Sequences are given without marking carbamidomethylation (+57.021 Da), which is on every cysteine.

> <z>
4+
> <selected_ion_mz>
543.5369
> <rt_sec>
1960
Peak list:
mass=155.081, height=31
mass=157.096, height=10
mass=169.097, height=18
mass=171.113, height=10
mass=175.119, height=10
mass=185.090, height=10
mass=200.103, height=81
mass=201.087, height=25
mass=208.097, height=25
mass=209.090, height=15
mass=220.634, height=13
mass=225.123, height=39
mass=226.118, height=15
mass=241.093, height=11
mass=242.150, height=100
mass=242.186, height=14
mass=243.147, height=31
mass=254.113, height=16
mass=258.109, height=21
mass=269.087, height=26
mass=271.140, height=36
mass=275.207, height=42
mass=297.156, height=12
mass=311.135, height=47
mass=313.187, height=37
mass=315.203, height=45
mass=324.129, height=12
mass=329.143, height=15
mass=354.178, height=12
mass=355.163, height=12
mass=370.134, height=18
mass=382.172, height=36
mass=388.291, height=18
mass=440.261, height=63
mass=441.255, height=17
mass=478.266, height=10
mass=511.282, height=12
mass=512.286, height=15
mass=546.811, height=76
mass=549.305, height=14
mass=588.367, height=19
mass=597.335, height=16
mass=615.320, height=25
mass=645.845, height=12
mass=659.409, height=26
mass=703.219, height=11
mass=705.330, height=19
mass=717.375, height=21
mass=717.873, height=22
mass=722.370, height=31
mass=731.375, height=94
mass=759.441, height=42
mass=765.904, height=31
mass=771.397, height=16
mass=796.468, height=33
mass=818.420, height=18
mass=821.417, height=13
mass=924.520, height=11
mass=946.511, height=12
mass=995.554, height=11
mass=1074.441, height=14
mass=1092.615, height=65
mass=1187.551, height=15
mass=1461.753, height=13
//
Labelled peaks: 200.103 -> internal AAG, 225.123 -> b_2-NH3, 241.093 -> internal S[-18.0106]GN, 242.150 -> b_2, 258.109 -> internal GAE, 271.140 -> internal QAA, 275.207 -> y_2, 297.156 -> internal PAQ, 313.187 -> b_3, 329.143 -> internal AGAE, 355.163 -> internal GAEP, 388.291 -> y_3, 512.286 -> b_6, 546.811 -> y_10 2+, 588.367 -> y_5, 597.335 -> y_11 2+, 645.845 -> y_12-NH3 2+, 659.409 -> y_6, 717.375 -> y_14 2+, 717.873 -> y_14 2+ M+1, 765.904 -> y_15 2+, 796.468 -> y_7, 821.417 -> y_16-H2O 2+, 924.520 -> y_8, 995.554 -> y_9, 1092.615 -> y_10
Peptide: LQAAGAEPS[-18.0106]GNTPAQHAAEIKK
Confidence: 75%
Could also be: LQAAGAEPSGNT[-18.0106]PAQHAAEIKK 10%; other 15%
The fragments leave the site open.
Protein match: Extra-cytoplasmic Solute Receptor protein (bug, Q1LR19)
Precursor neutral mass: 2170.118 Da

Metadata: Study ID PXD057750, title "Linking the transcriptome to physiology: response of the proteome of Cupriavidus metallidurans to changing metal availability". Organism(s): Cupriavidus metallidurans CH34. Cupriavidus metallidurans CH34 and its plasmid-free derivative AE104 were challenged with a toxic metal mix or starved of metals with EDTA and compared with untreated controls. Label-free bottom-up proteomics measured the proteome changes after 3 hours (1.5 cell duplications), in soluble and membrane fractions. Digestion of the proteins employed trypsin. Mass spectrometer: Orbitrap Exploris 480. Fragmentation method: HCD.